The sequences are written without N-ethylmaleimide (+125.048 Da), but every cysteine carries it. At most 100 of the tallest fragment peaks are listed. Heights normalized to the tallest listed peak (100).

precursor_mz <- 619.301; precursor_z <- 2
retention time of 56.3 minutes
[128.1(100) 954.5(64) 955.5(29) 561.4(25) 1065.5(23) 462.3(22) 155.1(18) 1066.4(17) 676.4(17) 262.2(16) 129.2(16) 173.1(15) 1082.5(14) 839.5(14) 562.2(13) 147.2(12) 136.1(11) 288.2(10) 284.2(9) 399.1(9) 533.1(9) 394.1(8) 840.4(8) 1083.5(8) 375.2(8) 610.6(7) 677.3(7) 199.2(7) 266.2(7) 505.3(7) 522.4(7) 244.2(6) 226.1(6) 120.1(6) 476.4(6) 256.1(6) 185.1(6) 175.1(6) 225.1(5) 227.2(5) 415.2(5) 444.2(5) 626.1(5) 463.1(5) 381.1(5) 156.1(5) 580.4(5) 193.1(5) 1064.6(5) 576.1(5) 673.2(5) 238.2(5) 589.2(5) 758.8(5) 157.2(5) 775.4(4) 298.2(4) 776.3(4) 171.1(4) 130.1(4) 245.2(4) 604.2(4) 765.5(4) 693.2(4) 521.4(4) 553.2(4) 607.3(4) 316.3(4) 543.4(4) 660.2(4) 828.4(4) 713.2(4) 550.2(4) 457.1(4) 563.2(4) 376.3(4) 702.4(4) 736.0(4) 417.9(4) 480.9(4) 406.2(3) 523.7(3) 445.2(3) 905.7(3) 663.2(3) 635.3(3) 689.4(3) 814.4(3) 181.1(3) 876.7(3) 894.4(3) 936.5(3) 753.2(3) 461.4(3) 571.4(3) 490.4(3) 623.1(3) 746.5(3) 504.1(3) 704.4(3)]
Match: (+42.01)-IQDYDVSLDK
Estimated confidence: 90%
Elemental formula: C54H84N12O21 | Cleavages seen: 9 of 9 | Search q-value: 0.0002 | Order not shown by the fragments: none
Labelled peaks:
| m/z | ion |
|---|---|
| 147.2 | y1+ |
| 262.2 | y2+ |
| 375.2 | y3+ |
| 462.3 | y4+ |
| 561.4 | y5+ |
| 676.4 | y6+ |
| 839.5 | y7+ |
| 954.5 | y8+ |
| 1082.5 | y9+ |
| 284.2 | b2+ |
| 399.1 | b3+ |
| 562.2 | b4+ |
| 244.2 | y2-H2O+ |
| 543.4 | y5-H2O+ |
| 936.5 | y8-H2O+ |
| 1064.6 | y9-H2O+ |
| 1065.5 | y9-NH3+ |
| 266.2 | b2-H2O+ |
| 128.1 | a1+ |
| 256.1 | a2+ |
| 136.1 | imm(Y) |
| 463.1 | y4+ iso1 |
| 563.2 | b4+ iso1 |
| 840.4 | y7+ iso1 |
| 955.5 | y8+ iso1 |
| 1066.4 | y9-NH3+ iso1 |
| 1083.5 | y9+ iso1 |

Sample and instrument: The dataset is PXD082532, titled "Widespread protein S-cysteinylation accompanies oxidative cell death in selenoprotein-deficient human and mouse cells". Species listed for the study: Homo sapiens and Mus musculus. Conditions of this sample: extract: in-gel tryptic digest. The proteins had been digested by trypsin. Fragmentation was carried out by HCD, with Orbitrap Fusion Lumos as the instrument. The fragment scans are low resolution (about ±0.5 m/z).